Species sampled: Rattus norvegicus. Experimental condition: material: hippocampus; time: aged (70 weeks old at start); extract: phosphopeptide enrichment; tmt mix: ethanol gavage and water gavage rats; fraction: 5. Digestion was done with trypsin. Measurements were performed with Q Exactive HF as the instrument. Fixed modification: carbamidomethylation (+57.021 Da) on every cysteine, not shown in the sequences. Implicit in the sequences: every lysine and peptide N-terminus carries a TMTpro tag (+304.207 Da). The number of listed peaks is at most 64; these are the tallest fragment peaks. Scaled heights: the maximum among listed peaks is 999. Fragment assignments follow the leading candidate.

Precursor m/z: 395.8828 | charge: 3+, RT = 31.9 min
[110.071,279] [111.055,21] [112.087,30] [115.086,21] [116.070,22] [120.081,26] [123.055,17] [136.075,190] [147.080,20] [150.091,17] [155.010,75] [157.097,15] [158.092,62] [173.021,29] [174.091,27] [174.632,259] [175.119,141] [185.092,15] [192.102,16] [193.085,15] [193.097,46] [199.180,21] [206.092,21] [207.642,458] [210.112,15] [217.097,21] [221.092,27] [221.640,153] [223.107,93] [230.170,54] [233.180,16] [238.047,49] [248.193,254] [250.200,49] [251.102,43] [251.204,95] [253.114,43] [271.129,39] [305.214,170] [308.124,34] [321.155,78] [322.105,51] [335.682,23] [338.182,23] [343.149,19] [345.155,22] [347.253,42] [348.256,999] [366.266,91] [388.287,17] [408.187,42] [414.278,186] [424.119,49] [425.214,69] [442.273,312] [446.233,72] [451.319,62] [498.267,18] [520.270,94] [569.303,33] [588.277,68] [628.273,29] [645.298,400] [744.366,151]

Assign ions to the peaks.
| m/z | ion |
|---|---|
| 175.119 | y1 |
| 338.182 | y2 |
| 425.214 | y3 |
| 588.277 | y4 |
| 645.298 | y5 |
| 744.366 | y6 |
| 442.273 | b1 |
| 221.640 | b1 2+ |
| 158.092 | y1-NH3 |
| 321.155 | y2-NH3 |
| 408.187 | y3-NH3 |
| 628.273 | y5-NH3 |
| 414.278 | a1 |
| 308.124 | internal GYS |
| 110.071 | imm(H) |
| 112.087 | imm(R-NH3) |
| 136.075 | imm(Y) |
| 305.214 | tag ion |

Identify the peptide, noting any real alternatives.
HVGYSYR, firm

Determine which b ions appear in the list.
b1.

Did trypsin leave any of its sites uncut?
None were missed.